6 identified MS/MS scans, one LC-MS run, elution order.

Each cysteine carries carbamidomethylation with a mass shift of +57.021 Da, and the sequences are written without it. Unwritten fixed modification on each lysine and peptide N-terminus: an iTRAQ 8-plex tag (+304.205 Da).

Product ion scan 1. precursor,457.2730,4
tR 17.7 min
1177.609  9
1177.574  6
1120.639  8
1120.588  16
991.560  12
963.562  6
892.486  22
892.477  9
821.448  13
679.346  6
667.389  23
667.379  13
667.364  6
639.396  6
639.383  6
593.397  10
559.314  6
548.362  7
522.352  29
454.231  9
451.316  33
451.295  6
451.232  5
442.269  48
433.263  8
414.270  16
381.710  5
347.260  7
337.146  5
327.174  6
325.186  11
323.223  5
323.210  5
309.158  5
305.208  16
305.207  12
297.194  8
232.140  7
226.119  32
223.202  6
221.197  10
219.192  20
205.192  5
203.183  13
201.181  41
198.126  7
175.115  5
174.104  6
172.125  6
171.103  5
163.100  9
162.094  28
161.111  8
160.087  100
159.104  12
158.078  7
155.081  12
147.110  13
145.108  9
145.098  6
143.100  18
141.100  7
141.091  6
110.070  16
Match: HPQPGAVELAAK
How sure: 99%
Precursor mass error: -2.3 ppm
Bond coverage: 9 of 11
Source protein: Multifunctional protein CAD (Cad, B2RQC6)
Residues: 2025-2036
Fragment ions: 442.269 b1, 451.316 y1, 226.119 internal PGA, 522.352 y2, 892.486 b6, 414.270 a1, 110.070 imm. H, 305.208 tag ion, 1120.588 b8, 667.379 b3, 821.448 b5, 991.560 b7, 325.186 b3-18(2+), 593.397 y3, 454.231 internal PGAVE, 297.194 y3(2+), 963.562 a7, 639.383 a3

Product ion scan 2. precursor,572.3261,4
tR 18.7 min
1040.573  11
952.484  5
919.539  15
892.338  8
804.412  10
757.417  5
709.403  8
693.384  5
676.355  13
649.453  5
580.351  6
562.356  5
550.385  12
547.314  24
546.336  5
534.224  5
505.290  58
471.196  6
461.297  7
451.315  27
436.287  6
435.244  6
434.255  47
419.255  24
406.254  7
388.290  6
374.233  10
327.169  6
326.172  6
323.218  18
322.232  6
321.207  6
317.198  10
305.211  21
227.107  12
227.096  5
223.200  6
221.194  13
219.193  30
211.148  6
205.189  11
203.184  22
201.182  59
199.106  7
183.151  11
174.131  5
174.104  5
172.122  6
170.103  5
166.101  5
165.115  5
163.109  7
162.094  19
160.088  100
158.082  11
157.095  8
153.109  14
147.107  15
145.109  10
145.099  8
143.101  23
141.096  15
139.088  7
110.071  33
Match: NQEQMKPLEEK
How sure: 90%
Precursor mass error: -2.8 ppm
Bond coverage: 7 of 10
Source protein: 26S proteasome regulatory subunit 4 (Psmc1, P62192)
Residues: 81-91
Fragment ions: 451.315 y1, 419.255 b1, 547.314 b2, 305.211 tag ion, 919.539 y5, 676.355 b3, 804.412 b4, 709.403 y3

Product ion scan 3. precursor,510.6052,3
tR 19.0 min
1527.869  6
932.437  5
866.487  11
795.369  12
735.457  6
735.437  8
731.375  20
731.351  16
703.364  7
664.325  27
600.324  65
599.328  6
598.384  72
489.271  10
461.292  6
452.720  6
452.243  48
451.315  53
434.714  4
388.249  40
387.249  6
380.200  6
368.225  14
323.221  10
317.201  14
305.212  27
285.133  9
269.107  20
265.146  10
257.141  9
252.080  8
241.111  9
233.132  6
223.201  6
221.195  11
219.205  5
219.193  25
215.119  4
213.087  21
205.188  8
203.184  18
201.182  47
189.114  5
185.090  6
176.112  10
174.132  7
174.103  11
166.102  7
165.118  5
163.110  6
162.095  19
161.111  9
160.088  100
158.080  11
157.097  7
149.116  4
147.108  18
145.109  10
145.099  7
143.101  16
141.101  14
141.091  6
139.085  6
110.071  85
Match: M[Oxidation]PDMHFK
How sure: 99%
Precursor mass error: -3.5 ppm
Bond coverage: 5 of 6
Source protein: AHNAK nucleoprotein (Ahnak, E9Q616)
Fragment ions: 110.071 imm. H, 598.384 y2, 600.324 b3-64, 451.315 y1, 452.243 b1, 305.212 tag ion, 664.325 b3, 368.225 y3(2+), 795.369 b4, 866.487 y4, 489.271 prec-64(3+), 735.437 y3, 932.437 b5

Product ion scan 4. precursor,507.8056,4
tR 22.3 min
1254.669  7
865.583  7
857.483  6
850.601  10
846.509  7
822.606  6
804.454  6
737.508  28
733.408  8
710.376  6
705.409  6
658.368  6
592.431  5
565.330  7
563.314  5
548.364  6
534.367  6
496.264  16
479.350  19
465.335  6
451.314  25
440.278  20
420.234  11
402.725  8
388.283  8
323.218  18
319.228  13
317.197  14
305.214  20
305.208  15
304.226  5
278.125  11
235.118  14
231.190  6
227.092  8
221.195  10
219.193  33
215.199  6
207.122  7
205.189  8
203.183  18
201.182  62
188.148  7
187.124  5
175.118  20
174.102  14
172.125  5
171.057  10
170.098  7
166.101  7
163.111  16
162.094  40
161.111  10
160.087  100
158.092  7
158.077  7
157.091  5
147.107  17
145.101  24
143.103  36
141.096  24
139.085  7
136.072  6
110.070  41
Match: DTDGKELLPK
How sure: 90%
Precursor mass error: -4.8 ppm
Bond coverage: 5 of 9
Source protein: 6-phosphogluconate dehydrogenase, decarboxylating (Pgd, Q9DCD0)
Residues: 244-253
Fragment ions: 451.314 y1, 305.208 tag ion, 420.234 b1, 1254.669 b6, 548.364 y2, 563.314 b5(2+)

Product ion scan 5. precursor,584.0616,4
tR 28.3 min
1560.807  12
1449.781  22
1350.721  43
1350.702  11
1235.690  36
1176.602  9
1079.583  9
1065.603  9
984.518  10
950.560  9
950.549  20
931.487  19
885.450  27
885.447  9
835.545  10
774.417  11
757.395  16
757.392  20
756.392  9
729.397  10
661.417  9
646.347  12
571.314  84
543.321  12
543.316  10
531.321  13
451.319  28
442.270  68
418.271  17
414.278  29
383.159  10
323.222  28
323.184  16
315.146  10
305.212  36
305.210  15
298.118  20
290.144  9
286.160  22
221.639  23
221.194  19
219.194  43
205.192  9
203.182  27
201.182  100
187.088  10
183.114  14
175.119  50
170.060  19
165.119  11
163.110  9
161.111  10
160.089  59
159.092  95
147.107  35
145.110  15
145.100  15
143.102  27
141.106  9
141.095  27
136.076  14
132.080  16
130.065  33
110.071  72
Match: HEWQVNGLDDIKDR
How sure: 99%
Precursor mass error: -9.1 ppm
Bond coverage: 10 of 13
Source protein: Cofilin-2 (Cfl2, P45591)
Residues: 133-146
Fragment ions: 159.092 imm. W, 571.314 b2, 110.071 imm. H, 442.270 b1, 175.119 y1, 1235.690 y8, 305.212 tag ion, 414.278 a1, 885.450 b4, 221.639 b1(2+), 286.160 b2(2+), 418.271 y4(2+), 757.395 b3, 543.321 a2, 729.397 a3, 984.518 b5, 290.144 y2, 950.560 y5, 661.417 internal DIK

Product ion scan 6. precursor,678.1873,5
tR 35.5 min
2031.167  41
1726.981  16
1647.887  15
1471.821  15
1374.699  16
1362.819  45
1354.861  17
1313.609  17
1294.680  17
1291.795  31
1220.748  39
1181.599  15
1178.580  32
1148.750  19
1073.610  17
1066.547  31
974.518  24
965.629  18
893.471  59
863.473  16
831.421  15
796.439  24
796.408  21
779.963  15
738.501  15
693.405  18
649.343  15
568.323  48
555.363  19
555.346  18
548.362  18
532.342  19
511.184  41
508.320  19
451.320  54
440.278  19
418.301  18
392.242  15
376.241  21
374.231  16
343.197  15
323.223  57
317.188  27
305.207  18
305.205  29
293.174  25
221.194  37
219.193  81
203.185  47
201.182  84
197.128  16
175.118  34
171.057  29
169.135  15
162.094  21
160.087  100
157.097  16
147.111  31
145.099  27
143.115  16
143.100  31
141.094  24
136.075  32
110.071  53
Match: KAVQGGAAAPVVGAVQPVPGMPPMPQAPR
How sure: 90%
Precursor mass error: +1.8 ppm
Bond coverage: 9 of 28
Source protein: U1 small nuclear ribonucleoprotein A (Snrpa, Q62189)
Residues: 129-157
Fragment ions: 893.471 y8, 568.323 y5, 1362.819 b9, 1220.748 b7, 175.118 y1, 1178.580 y11, 1291.795 b8, 796.408 y7, 1374.699 y13

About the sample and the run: Sample organism: Mus musculus. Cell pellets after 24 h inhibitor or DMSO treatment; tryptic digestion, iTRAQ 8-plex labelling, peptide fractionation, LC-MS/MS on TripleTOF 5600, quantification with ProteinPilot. The sample: material: cultured fibroblast cells; time: 24 h treatment; medium: DMEM with 10% fetal bovine serum; mixed in run: normal NIH-3T3 and Ras-transformed NIH-3T3 cells treated with vehicle (DMSO), geldanamycin, PU-H71 or pochoxime A. enzyme=trypsin. Instrument | TripleTOF 5600.